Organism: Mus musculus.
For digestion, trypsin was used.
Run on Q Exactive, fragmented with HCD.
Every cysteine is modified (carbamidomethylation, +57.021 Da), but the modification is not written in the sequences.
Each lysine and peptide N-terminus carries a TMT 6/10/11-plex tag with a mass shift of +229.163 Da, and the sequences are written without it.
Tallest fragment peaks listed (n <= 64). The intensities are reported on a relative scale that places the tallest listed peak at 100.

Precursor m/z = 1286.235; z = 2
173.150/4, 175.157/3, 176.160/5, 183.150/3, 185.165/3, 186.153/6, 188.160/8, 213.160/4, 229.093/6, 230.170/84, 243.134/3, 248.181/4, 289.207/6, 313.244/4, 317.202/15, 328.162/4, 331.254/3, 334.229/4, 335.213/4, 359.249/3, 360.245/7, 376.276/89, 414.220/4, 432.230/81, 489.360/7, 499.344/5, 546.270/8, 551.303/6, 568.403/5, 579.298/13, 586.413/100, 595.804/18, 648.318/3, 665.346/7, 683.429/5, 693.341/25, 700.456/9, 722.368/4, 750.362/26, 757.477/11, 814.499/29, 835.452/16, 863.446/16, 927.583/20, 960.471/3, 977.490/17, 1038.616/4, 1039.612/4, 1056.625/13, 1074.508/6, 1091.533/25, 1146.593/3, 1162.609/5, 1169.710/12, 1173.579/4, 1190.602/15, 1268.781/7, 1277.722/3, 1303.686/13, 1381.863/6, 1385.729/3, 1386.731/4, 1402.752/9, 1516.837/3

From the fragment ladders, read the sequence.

The 2+ precursor at m/z 1286.235 corresponds to a neutral mass of 2570.455 Da.

y series, read from the C-terminus, starting from water plus a proton (19.018):
y1 376.276: +357.258 = K(+229.16)
y2 489.360: +113.084 = L/I
y3 586.413: +97.053 = P
y4 700.456: +114.043 = N
y5 757.477: +57.021 = G
y6 814.499: +57.022 = G
y7 927.583: +113.084 = L/I
y8 1056.625: +129.042 = E
y9 1169.710: +113.085 = L/I
y10 1268.781: +99.071 = V
y11 1381.863: +113.082 = L/I
Last y -> MH+ (whole peptide): 1189.60 = an unresolved gap

b series (read from the N-terminus; start 1.007, a proton):
b1 317.202: +316.195 = S with the terminal +229.16
b2 432.230: +115.028 = D
b3 579.298: +147.068 = F
b4 693.341: +114.043 = N
b5 750.362: +57.021 = G
b6 863.446: +113.084 = L/I
b7 977.490: +114.044 = N
b8 1091.533: +114.043 = N
b9 1190.602: +99.069 = V
b10 1303.686: +113.084 = L/I
b11 1402.752: +99.066 = V

Answer: the peptide is SDFNGLNNVLVIELGGNPLK, with calculated mass 2570.447 Da. Caveat: nothing in these steps tells L from I.

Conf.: 0.99
Fragment matches: internal VL-28 at 185.165, internal VL at 213.160, internal NN at 229.093, tag ion at 230.170, internal IE at 243.134, a1 at 289.207, b1 at 317.202, internal NNV at 328.162, y1-17 at 359.249, y1 at 376.276, b2-18 at 414.220, b2 at 432.230, y2 at 489.360, a3 at 551.303, y3-18 at 568.403, b3 at 579.298, y3 at 586.413, a4 at 665.346, y4-17 at 683.429, b4 at 693.341, y4 at 700.456, a5 at 722.368, b5 at 750.362, y5 at 757.477, y6 at 814.499, a6 at 835.452, b6 at 863.446, y7 at 927.583, b7-17 at 960.471, b7 at 977.490, y8-18 at 1038.616, y8-18 isotope at 1039.612, y8 at 1056.625, b8-17 at 1074.508, b8 at 1091.533, a9 at 1162.609, y9 at 1169.710, b9-17 at 1173.579, b9 at 1190.602, y10 at 1268.781, precursor-17^2 at 1277.722, b10 at 1303.686, y11 at 1381.863, b11-17 at 1385.729, b11-17 isotope at 1386.731, b11 at 1402.752